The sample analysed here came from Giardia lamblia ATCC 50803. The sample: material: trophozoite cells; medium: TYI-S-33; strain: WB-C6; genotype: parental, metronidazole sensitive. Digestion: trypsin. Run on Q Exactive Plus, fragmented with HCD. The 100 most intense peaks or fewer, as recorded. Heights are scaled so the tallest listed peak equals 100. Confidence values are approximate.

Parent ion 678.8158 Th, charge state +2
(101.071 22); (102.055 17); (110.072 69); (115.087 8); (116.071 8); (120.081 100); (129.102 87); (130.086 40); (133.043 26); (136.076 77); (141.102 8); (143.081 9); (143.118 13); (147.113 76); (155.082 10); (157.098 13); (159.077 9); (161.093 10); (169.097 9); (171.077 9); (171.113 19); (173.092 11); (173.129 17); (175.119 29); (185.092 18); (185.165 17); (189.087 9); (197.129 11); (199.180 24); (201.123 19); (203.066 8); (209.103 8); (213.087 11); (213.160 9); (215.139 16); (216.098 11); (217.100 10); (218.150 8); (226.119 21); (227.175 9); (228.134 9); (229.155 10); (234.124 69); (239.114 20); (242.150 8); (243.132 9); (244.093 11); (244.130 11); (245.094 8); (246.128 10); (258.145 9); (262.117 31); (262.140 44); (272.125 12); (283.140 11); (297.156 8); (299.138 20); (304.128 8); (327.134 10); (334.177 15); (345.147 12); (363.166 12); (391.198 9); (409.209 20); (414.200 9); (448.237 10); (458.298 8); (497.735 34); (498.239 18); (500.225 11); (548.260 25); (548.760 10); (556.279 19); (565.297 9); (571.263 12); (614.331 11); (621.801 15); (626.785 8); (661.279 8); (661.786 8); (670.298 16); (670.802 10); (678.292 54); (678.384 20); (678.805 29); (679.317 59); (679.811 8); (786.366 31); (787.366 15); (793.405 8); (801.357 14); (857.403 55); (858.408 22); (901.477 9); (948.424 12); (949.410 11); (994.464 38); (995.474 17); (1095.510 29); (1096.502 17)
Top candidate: NFTHATEFFDK (confidence 99%)
Modifications: none; Theoretical neutral mass: 1355.6146 Da; Bonds covered: 9 of 10; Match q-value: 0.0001; Organism: Giardia intestinalis; Measured neutral mass: 1355.617 Da; Residues whose order the peaks leave open: T6-E7
Fragment ions:
147.11 y1 +K
262.14 y2 +D
409.21 y3 +F
556.28 y4 +F
786.37 y6 +TE
857.40 y7 +A
994.46 y8 +H
497.74 y8++
548.26 y9++ +T
621.80 y10++ +F
262.12 b2 +NF
363.17 b3 +T
500.23 b4 +H
571.26 b5 +A
801.36 b7 +TE
948.42 b8 +F
129.10 y1-H2O
130.09 y1-NH3
244.13 y2-H2O
391.20 y3-H2O
234.12 a2
670.30 prec-NH3++
155.08 int. AT-H2O
173.09 int. AT
209.10 int. HA
239.11 int. TH
102.06 E immonium
110.07 H immonium
120.08 F immonium
498.24 y8++ 13C
548.76 y9++ 13C
670.80 prec-NH3++ 13C
787.37 y6 13C
858.41 y7 13C
995.47 y8 13C